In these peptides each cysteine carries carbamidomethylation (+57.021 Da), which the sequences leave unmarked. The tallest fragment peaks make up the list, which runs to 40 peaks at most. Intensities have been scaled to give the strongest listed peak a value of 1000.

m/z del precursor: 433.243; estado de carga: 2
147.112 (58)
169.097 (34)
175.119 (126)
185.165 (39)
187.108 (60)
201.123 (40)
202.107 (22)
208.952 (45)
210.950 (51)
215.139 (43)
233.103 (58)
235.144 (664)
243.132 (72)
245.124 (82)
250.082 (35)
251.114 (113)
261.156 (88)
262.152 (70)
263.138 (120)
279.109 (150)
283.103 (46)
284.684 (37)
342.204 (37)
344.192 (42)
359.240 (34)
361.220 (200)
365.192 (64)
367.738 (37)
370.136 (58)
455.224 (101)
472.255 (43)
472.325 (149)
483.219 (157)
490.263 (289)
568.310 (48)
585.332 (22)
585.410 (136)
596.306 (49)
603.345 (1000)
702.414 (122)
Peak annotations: y_1 +R 175.119; y_2 +S 262.152; y_3 +V 361.220; y_4 +E 490.263; y_5 +L 603.345; y_6 +V 702.414; b_2 +YV 263.138; y_3-NH3 344.192; y_4-H2O 472.255; y_5-H2O 585.332; a_2 235.144; VS-H2O internal 169.097; VS internal 187.108; LE-CO internal 215.139; LE internal 243.132; VLE internal 342.204
Suggested sequence: YVLEVSR 99%
Matched intensity: 63%
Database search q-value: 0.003
Species: Bdellovibrio bacteriovorus
Measured neutral mass: 864.471 Da

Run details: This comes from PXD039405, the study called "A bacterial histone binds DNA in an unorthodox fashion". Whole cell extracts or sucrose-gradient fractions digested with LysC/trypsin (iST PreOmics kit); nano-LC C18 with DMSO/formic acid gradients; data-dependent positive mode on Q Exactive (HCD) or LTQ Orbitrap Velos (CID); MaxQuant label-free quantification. Conditions of this sample: organism: Bdellovibrio bacteriovorus; material: cells; extract: whole cell extract; method: Q Exactive, HCD, 120 min gradient. Protease: trypsin. How were the ions fragmented? By HCD.